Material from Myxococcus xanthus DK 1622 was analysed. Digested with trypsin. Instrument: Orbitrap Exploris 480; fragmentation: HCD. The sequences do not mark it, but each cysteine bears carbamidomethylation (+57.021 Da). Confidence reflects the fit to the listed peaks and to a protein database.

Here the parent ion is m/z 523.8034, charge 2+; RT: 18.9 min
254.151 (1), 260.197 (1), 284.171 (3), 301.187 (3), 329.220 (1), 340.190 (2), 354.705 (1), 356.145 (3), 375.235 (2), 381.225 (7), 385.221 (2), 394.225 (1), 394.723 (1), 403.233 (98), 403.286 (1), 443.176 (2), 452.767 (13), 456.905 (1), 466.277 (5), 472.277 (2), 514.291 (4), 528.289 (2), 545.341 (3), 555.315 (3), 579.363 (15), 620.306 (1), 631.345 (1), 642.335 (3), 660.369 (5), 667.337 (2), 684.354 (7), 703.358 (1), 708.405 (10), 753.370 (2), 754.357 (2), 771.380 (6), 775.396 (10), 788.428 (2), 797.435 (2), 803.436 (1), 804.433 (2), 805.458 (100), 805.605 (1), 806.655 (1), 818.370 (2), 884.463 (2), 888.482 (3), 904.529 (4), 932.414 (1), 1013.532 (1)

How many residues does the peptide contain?
9 residues.

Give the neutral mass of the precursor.
Neutral mass = 2 × (m/z − 1.00728) = 1045.592 Da.

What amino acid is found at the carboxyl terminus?
Arginine (R)

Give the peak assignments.
466.277 y3 | 579.363 y4 | 708.405 y5 | 354.705 y5^2 | 805.458 y6 | 403.233 y6^2 | 904.529 y7 | 452.767 y7^2 | 788.428 y6-NH3 | 394.225 y6-H2O^2 | 394.723 y6-NH3^2 | 340.190 int. PEI | 631.345 int. PEIYK

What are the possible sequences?
AAVPEIYKR, almost certain

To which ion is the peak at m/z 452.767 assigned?
The ion y7^2 gives the peak at m/z 452.767; it corresponds to the last 7 residues (VPEIYKR), charge 2+.